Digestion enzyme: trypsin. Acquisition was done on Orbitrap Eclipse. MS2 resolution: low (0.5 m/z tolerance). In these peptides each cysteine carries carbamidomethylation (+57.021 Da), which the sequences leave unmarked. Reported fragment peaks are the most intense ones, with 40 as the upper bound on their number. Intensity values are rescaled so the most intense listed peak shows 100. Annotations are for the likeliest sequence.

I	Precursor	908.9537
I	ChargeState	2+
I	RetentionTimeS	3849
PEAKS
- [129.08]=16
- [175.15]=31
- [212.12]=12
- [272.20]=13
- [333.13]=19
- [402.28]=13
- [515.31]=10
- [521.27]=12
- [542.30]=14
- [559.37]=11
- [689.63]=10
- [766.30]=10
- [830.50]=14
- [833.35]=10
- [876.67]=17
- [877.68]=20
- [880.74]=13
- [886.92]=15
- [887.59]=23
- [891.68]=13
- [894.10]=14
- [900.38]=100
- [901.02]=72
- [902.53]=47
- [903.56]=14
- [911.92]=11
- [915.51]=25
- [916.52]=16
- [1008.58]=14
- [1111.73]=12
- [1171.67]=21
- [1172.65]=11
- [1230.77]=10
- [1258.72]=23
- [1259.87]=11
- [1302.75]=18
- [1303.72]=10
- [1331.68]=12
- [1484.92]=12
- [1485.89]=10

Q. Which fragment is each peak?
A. a1+ 129.08 | y1+ 175.15 | b2+ 272.20 | y3+ 333.13 | y5-NH3+ 542.30 | y5+ 559.37 | p-H2O++ 900.38 | y8+ 902.53 | y8+ iso1 903.56 | b7+ 915.51 | b7+ iso1 916.52 | b9+ 1111.73 | b10+ 1258.72 | b10+ iso1 1259.87 | y11+ 1331.68 | b12+ 1484.92 | b12+ iso1 1485.89

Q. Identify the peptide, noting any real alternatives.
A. RDLTWNEPVFPESAR 99%

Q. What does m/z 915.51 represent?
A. The peak at m/z 915.51 comes from b7+, that is, the first 7 residues (RDLTWNE), charge 1+.

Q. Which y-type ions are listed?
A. y1, y3, y5, y8 and y11.

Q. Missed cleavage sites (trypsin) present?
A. Missed sites: 1, after R1.